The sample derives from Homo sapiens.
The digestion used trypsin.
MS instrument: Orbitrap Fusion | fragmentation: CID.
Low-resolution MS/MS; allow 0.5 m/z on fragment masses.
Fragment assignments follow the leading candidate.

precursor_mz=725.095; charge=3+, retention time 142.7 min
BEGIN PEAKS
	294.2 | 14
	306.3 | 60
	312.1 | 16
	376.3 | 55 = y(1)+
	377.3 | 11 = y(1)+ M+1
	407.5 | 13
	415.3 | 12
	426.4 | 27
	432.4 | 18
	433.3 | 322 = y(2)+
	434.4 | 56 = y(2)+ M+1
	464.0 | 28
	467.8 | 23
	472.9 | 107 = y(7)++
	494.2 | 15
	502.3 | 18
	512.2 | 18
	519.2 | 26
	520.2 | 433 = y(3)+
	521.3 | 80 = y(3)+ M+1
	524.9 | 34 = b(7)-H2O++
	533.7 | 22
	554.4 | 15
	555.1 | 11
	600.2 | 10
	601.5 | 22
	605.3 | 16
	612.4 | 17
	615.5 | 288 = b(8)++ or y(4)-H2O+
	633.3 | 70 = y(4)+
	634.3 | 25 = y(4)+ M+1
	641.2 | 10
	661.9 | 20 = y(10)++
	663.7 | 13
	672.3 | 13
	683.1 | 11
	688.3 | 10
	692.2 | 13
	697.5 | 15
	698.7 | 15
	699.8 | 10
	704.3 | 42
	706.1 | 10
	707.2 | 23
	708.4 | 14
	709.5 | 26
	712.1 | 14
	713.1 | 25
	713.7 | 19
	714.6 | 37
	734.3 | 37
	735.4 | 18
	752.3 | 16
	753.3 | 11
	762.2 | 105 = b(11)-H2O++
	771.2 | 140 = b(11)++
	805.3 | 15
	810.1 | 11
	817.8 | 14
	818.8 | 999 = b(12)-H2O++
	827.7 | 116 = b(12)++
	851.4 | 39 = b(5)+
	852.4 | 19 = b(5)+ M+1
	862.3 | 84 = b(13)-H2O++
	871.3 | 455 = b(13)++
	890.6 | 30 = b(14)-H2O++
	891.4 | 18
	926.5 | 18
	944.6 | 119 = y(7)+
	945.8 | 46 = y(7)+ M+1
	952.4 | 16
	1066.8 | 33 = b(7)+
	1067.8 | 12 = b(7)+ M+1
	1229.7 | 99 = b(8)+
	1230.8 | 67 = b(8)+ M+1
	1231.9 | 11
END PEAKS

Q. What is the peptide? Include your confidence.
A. (tmt)-YIVFVTNYPLTISGK(tmt)
Confidence: 99%